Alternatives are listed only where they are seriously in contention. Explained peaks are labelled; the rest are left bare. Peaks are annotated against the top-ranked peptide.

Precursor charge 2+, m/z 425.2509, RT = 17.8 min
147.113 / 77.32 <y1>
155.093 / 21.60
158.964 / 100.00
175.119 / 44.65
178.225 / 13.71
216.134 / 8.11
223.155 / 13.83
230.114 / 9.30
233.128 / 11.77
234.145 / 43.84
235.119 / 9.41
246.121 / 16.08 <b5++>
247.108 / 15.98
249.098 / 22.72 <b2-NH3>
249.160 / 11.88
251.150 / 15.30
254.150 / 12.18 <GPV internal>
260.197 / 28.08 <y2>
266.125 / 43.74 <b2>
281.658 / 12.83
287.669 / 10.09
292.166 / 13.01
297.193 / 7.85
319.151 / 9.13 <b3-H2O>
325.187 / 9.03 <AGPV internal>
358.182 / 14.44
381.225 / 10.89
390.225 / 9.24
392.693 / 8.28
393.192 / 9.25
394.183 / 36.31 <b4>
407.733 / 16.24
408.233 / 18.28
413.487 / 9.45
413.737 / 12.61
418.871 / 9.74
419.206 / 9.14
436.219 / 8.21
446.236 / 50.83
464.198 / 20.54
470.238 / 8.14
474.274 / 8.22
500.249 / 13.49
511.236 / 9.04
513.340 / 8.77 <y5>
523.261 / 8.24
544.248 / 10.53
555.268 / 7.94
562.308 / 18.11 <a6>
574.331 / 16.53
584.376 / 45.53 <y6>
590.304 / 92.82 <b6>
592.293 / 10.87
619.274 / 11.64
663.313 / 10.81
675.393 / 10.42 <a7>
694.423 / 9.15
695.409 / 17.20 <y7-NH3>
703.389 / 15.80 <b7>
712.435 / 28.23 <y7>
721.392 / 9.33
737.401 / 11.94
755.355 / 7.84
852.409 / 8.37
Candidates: {"HQAGPVIK": "very strong, 99%"}
Mods: none | Elemental formula: C38H64N12O10 | Calculated monoisotopic mass: 848.4868 Da | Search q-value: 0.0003 | Neutral mass: 848.487 Da | Specificity: one end was not made by the enzyme | Stretches of unproven order: none

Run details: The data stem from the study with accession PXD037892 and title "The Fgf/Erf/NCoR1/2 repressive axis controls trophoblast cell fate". The sample is from Mus musculus. Sample details: strain: TSGFP trophoblast stem cell line; material: trophoblast stem cells; genotype: Tbl1x-3xFlag overexpression; treatment: PD0325901; dose: 3 µM; extract: anti-FLAG co-immunoprecipitation of nuclear extract, on-bead digest; method: Orbitrap Fusion Lumos. The protein sample was treated with trypsin for digestion. Fragmentation used: HCD.